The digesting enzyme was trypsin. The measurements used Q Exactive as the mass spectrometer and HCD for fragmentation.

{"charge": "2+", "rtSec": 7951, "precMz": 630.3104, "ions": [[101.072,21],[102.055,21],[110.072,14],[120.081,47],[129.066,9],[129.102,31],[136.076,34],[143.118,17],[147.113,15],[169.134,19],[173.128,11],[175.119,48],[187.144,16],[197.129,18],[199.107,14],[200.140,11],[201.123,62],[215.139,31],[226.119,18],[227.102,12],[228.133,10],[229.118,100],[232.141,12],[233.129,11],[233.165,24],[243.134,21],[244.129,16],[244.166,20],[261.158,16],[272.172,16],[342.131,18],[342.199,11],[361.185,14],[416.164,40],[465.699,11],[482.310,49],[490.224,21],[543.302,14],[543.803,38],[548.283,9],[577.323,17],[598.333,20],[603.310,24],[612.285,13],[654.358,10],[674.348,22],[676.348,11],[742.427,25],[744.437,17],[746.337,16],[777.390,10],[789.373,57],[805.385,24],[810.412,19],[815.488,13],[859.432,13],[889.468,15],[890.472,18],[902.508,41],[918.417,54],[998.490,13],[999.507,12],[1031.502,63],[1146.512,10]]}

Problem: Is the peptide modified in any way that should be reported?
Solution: No, nothing to report.

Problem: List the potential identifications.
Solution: {"VEIEDALEADR": "near certain, 99%"}

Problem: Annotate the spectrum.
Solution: Imm-E 102.06, y1 175.12, a2 201.12, b2 229.12, b3 342.20, y3 361.19, y4 490.22, y5 603.31, y6 674.35, y7 789.37, y8 918.42, y9 1031.50

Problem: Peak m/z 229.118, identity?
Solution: Peak at m/z 229.118, assigned b2: the first 2 residues (VE), charge 1+.

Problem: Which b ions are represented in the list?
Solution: b2 and b3.

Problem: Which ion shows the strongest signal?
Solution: For m/z 229.118, the assignment is b2: the first 2 residues (VE), charge 1+.